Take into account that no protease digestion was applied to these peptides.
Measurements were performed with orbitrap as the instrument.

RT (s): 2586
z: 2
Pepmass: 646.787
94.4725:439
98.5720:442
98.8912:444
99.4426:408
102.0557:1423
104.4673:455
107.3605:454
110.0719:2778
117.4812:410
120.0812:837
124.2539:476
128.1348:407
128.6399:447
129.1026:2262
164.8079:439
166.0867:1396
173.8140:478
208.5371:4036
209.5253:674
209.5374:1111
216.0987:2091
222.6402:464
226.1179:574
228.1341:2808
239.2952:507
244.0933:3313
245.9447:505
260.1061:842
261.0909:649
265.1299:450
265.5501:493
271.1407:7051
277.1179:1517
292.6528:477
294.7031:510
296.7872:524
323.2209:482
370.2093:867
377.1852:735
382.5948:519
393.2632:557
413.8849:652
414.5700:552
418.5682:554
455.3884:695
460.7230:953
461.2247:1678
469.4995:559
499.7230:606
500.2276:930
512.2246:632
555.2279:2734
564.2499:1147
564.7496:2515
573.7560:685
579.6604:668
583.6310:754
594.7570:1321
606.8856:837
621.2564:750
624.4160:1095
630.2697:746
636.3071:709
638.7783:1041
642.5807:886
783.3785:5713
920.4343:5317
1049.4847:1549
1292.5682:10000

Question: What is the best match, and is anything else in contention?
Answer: NEEHFRGQEF [very high]

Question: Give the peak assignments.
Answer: {"166.0867": "y1 +F", "636.3071": "y5", "783.3785": "y6 +F", "920.4343": "y7 +H", "460.7230": "y7(2+)", "1049.4847": "y8 +E", "244.0933": "b2 +NE", "499.7230": "b8(2+)", "564.2499": "b9(2+) +E", "277.1179": "y2-H2O", "216.0987": "a2", "1292.5682": "p", "102.0557": "immonium E", "110.0719": "immonium H", "120.0812": "immonium F"}

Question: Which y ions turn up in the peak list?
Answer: y1, y5, y6, y7 and y8.